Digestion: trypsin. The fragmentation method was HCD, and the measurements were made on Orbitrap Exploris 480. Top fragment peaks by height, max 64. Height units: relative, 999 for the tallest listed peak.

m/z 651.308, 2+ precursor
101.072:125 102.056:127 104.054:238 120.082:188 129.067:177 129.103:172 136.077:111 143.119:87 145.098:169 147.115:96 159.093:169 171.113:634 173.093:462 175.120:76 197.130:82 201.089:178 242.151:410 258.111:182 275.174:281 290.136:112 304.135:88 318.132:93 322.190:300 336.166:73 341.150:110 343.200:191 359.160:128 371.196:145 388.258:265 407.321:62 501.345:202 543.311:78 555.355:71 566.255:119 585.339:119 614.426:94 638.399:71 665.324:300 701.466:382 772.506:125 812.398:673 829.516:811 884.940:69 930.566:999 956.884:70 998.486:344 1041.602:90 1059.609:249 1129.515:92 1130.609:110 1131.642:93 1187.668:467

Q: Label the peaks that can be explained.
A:
102.06	immonium E
104.05	immonium M
120.08	immonium F
145.10	a2
159.09	immonium W
173.09	b2
175.12	y1
304.14	b3
322.19	y2
566.26	y4
665.32	y5
812.40	y6
998.49	y7
1129.52	y8

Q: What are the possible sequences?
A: TAMWFVEDFR (99%)
Another precursor seems to contribute: IGAETGASILLGAK, 2+, precursor 650.88. Ions: y1 147.12, b2 171.11, b3 242.15, y3 275.17, b4 371.20, y4 388.26, y5 501.35, y6 614.43, y9 829.52, y10 930.57, y11 1059.61, y13 1187.67